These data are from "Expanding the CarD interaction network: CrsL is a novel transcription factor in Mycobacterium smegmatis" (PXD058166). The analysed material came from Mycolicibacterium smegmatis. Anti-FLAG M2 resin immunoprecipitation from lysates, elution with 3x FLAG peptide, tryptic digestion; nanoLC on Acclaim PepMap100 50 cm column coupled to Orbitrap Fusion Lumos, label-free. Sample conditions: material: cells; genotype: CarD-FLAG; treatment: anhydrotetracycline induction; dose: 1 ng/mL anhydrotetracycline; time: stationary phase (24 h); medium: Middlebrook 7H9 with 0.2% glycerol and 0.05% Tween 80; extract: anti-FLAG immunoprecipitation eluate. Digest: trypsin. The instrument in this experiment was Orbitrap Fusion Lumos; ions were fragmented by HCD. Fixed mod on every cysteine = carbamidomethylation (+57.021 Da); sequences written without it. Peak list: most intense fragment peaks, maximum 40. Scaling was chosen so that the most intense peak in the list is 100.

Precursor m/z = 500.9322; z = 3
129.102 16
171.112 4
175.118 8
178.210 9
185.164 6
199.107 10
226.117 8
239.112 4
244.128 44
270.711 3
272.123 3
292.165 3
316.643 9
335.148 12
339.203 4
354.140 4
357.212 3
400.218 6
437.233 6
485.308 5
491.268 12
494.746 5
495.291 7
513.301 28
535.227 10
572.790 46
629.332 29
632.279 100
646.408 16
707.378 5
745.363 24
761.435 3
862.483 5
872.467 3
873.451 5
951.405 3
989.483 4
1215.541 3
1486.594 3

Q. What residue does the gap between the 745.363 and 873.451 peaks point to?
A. With a residue mass of 128.095, lysine (K) matches the gap of 128.088.

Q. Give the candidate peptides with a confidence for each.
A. SGVIGVDKLPAECR (prob. 99%)

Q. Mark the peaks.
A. y1 at 175.118 | y2 at 335.148 | y4 at 535.227 | y5 at 632.279 | y5²⁺ at 316.643 | y6 at 745.363 | y7 at 873.451 | y7²⁺ at 437.233 | y8²⁺ at 494.746 | y10²⁺ at 572.790 | y11²⁺ at 629.332 | y13²⁺ at 707.378 | b3 at 244.128 | b4 at 357.212 | b6 at 513.301 | b3-H2O at 226.117 | b4-H2O at 339.203 | b6-H2O at 495.291 | a6 at 485.308 | int IG at 171.112 | int GVD at 272.123 | int GVDK at 400.218

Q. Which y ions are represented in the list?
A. y1, y2, y4, y5, y6, y7, y8, y10, y11 and y13.

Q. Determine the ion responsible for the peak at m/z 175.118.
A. The peak at m/z 175.118 is y1: the last residue (R), charge 1+.

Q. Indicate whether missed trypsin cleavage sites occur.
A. 1, on the C-terminal side of K8.

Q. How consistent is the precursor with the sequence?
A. From the calculated m/z, 500.9328, an error of -1.2 ppm follows.